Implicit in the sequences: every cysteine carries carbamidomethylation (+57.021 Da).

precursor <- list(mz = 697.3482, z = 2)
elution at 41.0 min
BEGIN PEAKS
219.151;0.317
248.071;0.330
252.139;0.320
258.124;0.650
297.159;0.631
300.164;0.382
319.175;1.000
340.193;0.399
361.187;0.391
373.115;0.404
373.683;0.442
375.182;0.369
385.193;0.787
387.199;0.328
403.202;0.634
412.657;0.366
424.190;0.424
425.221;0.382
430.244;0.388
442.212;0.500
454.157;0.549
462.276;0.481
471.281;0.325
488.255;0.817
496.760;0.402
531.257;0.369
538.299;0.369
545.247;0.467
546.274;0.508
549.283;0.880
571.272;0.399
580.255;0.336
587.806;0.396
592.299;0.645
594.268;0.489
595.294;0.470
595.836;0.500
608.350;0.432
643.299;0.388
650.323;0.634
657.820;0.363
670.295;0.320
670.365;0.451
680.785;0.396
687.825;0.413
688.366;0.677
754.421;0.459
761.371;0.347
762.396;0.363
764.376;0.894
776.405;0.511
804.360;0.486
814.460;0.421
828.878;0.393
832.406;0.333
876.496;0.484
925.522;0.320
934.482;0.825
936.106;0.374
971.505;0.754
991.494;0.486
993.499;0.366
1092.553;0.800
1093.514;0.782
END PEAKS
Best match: MAVTGGINTVMGSR
Est. probability: 0.99
Modified residues: none
Chemical formula: C56H100N18O19S2
Backbone bonds with an ion: 6 of 13
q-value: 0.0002
Peak identities:
y3 319.175
y7-H2O 2+ 373.683
b4-H2O 385.193
b4 403.202
b5-H2O 442.212
y5 549.283
y12-NH3 2+ 587.806
y7 764.376
y9 934.482
y10 991.494
y11 1092.553

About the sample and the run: Experimental condition: extract: PBS wash with protease inhibitors. Digestion: trypsin. The experiment used timsTOF Pro as its mass spectrometer.